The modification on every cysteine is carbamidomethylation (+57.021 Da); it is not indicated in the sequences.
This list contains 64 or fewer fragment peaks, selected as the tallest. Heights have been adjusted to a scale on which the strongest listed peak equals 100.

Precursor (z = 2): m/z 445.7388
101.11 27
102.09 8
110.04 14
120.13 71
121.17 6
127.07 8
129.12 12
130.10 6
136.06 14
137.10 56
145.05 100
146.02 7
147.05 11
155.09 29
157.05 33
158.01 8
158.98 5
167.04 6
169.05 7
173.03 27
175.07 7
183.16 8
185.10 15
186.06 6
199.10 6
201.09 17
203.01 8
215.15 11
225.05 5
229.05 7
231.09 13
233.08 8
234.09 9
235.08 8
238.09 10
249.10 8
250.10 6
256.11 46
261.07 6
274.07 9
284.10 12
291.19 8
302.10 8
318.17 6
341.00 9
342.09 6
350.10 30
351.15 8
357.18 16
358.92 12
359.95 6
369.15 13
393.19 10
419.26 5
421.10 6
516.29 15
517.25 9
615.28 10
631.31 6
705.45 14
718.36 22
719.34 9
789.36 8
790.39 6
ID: TASDFITK[Label:13C(6)15N(2)]
Conf.: near certain, 99%
Molecular formula: C33[13C]6H63N7[15N]2O14; Theoretical neutral mass: 889.4636 Da; Intensity explained: 46%; Backbone bonds with an ion: 6 of 7; Source protein: Gelsolin (GSN, P06396); Position in protein: 361-368; Species: Homo sapiens; Observed mass: 889.463 Da; Residues whose order the peaks leave open: T7-K8
Peak identities: 256.11 [y2 +TK[Label:13C(6)15N(2)]], 369.15 [y3 +I], 516.29 [y4 +F], 631.31 [y5 +D], 718.36 [y6 +S], 789.36 [y7 +A], 173.03 [b2 +TA], 137.10 [y1-H2O], 238.09 [y2-H2O], 357.18 [b4-H2O], 145.05 [a2], 155.09 [y1 or b2-H2O], 120.13 [imm(F)], 719.34 [y6 iso1]

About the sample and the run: The sample comes from Homo sapiens. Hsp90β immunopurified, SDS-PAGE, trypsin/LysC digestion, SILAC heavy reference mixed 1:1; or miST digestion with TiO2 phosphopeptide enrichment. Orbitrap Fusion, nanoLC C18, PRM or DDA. Source instrument: Orbitrap Fusion. The fragment scans are low resolution (about ±0.5 m/z).